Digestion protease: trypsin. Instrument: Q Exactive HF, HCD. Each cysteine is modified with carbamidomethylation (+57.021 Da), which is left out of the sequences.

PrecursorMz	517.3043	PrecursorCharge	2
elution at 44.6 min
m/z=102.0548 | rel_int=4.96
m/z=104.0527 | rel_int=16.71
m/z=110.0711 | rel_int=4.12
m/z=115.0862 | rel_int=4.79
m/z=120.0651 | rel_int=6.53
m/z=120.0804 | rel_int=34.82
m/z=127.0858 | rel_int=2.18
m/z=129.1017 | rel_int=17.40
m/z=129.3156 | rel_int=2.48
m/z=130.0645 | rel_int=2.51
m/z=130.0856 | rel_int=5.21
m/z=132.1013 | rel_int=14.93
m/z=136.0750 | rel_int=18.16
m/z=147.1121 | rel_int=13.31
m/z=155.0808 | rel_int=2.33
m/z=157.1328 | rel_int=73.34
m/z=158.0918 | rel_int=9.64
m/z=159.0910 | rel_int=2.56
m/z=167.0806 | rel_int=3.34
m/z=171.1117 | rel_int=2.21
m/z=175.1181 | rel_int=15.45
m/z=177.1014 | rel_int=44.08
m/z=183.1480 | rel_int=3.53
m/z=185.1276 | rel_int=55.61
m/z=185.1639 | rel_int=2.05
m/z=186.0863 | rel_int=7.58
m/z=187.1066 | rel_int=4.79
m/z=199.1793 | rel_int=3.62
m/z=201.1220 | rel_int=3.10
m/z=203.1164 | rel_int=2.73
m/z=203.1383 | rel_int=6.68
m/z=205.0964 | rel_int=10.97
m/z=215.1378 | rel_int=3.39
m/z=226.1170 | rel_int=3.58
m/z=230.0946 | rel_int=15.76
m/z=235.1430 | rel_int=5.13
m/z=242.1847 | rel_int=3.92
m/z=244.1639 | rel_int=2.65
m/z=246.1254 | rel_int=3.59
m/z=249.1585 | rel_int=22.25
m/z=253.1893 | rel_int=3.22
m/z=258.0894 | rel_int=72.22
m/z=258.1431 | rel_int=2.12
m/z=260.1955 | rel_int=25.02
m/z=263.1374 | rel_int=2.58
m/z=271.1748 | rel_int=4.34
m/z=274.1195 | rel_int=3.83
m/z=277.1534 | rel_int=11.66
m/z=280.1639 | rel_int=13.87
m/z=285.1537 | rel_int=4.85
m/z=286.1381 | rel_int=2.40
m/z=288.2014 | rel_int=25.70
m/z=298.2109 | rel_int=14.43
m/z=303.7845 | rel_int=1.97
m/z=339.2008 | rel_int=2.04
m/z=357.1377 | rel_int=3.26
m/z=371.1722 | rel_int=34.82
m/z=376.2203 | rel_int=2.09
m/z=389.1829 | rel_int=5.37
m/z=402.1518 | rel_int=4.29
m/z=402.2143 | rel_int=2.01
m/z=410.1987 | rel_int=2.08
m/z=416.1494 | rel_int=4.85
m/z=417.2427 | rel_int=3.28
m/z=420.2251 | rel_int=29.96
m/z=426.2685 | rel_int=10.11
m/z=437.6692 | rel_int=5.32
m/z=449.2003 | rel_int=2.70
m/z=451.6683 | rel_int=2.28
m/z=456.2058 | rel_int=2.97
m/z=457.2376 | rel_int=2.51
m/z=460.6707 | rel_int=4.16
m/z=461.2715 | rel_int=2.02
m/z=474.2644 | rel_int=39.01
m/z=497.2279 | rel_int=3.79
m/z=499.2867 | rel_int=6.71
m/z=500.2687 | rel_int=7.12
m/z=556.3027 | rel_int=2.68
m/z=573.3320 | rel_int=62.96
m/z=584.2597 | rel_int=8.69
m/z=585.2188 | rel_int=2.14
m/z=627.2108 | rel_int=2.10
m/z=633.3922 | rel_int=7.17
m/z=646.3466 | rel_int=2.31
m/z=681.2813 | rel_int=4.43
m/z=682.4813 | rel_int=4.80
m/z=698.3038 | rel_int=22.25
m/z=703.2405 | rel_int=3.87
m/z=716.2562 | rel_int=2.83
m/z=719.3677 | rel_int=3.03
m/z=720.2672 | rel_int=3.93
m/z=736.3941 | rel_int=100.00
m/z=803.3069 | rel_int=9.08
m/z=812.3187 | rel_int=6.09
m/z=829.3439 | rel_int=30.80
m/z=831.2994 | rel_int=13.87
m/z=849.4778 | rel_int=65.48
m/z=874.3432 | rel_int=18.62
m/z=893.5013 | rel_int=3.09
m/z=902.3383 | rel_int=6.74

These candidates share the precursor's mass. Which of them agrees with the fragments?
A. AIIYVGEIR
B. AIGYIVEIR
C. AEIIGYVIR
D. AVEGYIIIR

A, i.e. AIIYVGEIR. The counts of b and y ions that match are 10 for A, 5 for B, 2 for C and 3 for D.

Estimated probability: 0.99
Fragment ions: 102.05 is immonium E | 136.08 is immonium Y | 157.13 is a2 | 158.09 is y1-NH3 | 175.12 is y1 | 185.13 is b2 | 235.14 is internal-YV-CO | 249.16 is internal-IY-CO | 263.14 is internal-YV | 271.17 is y2-NH3 | 277.15 is internal-IY | 286.14 is internal-VGE | 288.20 is y2 | 298.21 is b3 | 376.22 is internal-IYV | 417.24 is y3 | 449.20 is internal-YVGE | 457.24 is y4-NH3 | 461.27 is b4 | 474.26 is y4 | 556.30 is y5-NH3 | 573.33 is y5 | 719.37 is y6-NH3 | 736.39 is y6 | 849.48 is y7